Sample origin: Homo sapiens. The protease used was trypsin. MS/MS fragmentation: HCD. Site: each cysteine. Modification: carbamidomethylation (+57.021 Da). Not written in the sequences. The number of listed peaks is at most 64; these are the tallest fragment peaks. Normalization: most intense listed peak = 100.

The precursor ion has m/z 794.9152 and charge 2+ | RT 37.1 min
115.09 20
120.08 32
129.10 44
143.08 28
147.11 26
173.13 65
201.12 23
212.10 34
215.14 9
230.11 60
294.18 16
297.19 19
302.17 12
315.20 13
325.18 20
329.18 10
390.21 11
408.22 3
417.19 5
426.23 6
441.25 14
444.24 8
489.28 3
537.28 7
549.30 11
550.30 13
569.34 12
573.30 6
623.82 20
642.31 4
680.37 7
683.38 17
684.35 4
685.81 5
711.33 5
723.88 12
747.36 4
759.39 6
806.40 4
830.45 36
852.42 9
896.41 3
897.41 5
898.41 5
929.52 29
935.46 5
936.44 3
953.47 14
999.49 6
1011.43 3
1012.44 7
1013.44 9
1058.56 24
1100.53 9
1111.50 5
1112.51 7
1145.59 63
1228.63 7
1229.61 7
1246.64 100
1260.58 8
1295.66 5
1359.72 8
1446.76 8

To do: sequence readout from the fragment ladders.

Precursor m/z 794.9152, charge 2+, neutral mass 1587.816 Da.

We read the y series from the C-terminus, starting from water plus a proton (19.018):
y1 147.11: +128.09 = K
y2 294.18: +147.07 = F
y3 441.25: +147.07 = F
y4 569.34: +128.09 = K
y5 683.38: +114.04 = N
y6 830.45: +147.07 = F
y7 929.52: +99.07 = V
y8 1058.56: +129.04 = E
y9 1145.59: +87.03 = S
y10 1246.64: +101.05 = T
y11 1359.72: +113.08 = L/I
y12 1446.76: +87.04 = S
Subtract the last y ion from the whole peptide (MH+): 142.06 = possibly A + A

b series, read from the N-terminus, starting from a proton (1.007):
b2 143.08: +142.07 = possibly A + A
b3 230.11: +87.03 = S
b5 444.24: +214.13 = a gap consistent with L/I + T
b(n) 1295.66: +851.42 = an unresolved gap
End of the b ladder to MH+ - H2O: 275.15 = a gap consistent with F + K

From these steps alone: [gap 142.07]SLTSEVFNKFFK. Each L may be isoleucine.

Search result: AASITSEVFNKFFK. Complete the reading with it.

142.07: AA, 142.074 by calculation
Whole peptide: calculated 1587.830 Da, measured 1587.816.

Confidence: 99%
Peak labels: 115.09 = a2, 120.08 = Imm-F, 129.10 = y1-H2O, 143.08 = b2, 147.11 = y1, 173.13 = int SI-CO, 201.12 = int SI, 212.10 = b3-H2O, 215.14 = int IT, 230.11 = b3, 294.18 = y2, 302.17 = int SIT, 325.18 = b4-H2O, 390.21 = int FNK, 417.19 = int TSEV, 426.23 = b5-H2O, 441.25 = y3, 444.24 = b5, 489.28 = int VFNK, 537.28 = int FNKF, 569.34 = y4, 573.30 = y9++, 623.82 = y10++, 642.31 = b7-H2O, 680.37 = y11++, 683.38 = y5, 723.88 = y12++, 830.45 = y6, 929.52 = y7, 1058.56 = y8, 1145.59 = y9, 1228.63 = y10-H2O, 1229.61 = y10-NH3, 1246.64 = y10, 1295.66 = b12, 1359.72 = y11, 1446.76 = y12